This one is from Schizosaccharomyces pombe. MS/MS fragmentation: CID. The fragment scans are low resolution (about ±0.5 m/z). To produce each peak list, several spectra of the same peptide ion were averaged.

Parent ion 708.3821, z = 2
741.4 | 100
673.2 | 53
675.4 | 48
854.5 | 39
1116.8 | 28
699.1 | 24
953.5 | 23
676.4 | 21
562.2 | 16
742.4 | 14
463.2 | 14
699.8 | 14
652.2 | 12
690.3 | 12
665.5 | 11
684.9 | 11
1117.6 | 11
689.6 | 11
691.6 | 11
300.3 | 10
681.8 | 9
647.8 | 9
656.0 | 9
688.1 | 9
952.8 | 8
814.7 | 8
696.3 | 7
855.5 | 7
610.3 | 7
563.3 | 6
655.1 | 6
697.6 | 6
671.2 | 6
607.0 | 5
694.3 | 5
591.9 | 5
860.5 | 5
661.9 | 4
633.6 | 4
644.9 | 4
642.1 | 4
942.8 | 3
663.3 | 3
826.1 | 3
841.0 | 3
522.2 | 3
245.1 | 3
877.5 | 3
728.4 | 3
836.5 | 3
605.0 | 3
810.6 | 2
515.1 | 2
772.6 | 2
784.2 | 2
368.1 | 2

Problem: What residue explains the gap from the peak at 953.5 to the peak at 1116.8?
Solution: The observed gap, 163.3, agrees with the residue mass of tyrosine (Y), 163.1.

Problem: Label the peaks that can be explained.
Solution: 741.4 = y7, 854.5 = y8 +I, 953.5 = y9 +V, 1116.8 = y10 +Y, 652.2 = y11²⁺ +W, 300.3 = b2 +IW, 463.2 = b3 +Y, 562.2 = b4 +V, 675.4 = b5 +I, 772.6 = b6 +P, 836.5 = y8-H2O, 563.3 = b4+i, 676.4 = b5+i, 742.4 = y7+i, 855.5 = y8+i

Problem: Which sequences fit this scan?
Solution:
1. IWYVIPEVDGPK (prob. 0.99)

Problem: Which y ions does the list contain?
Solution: y7, y8, y9, y10 and y11.

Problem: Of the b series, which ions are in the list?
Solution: b2, b3, b4, b5 and b6.